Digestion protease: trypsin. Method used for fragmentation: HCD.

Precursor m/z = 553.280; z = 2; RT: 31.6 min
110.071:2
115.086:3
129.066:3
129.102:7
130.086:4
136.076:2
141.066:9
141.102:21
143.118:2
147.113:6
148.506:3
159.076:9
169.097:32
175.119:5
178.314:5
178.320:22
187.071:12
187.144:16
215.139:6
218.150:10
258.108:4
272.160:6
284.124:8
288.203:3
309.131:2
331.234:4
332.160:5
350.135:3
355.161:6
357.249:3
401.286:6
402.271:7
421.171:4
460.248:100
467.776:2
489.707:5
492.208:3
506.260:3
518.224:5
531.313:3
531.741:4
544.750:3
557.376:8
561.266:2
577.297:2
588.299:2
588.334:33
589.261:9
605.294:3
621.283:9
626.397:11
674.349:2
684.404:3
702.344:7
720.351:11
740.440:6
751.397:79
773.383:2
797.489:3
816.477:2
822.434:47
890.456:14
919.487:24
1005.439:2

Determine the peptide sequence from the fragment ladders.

With a charge of 2+, the precursor at m/z 553.280 amounts to 1104.545 Da as a neutral molecule.

y ladder from the C-terminus, baseline water + proton = 19.018:
y1 147.113: +128.095 = K
y2 218.150: +71.037 = A
y3 331.234: +113.084 = L/I
y4 402.271: +71.037 = A
y5 531.313: +129.042 = E
y6 588.334: +57.021 = G
y7 751.397: +163.063 = Y
y8 822.434: +71.037 = A
y9 919.487: +97.053 = P
Delta (MH+ - last y): 186.07 = a gap consistent with W, or A + D, or E + G

b ladder (N-terminus first), start = proton (1.007):
b(n) 187.071: +186.064 = a gap consistent with W, or A + D, or E + G
b(n) 284.124: +97.053 = P
b(n) 355.161: +71.037 = A
b(n) 518.224: +163.063 = Y

These singly charged ions give only part of the sequence: <186.064>PAYGEALAK. L = Leu or Ile.

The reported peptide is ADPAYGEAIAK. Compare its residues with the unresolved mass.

The gap of 186.064 is AD, calculated 186.064.
Peptide mass: 1104.545 Da (calculated).

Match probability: 99%
Peak identities:
- 129.10: y_1-H2O
- 130.09: y_1-NH3
- 136.08: imm(Y)
- 141.10: int. PA-CO
- 147.11: y_1
- 159.08: a_2
- 169.10: int. PA
- 187.07: b_2
- 218.15: y_2
- 258.11: int. GEA
- 284.12: b_3
- 331.23: y_3
- 332.16: int. PAY
- 350.14: int. YGE
- 355.16: b_4
- 402.27: y_4
- 421.17: int. AYGE
- 460.25: y_9^2
- 518.22: b_5
- 531.31: y_5
- 588.33: y_6
- 589.26: int. PAYGEA
- 751.40: y_7
- 822.43: y_8
- 919.49: y_9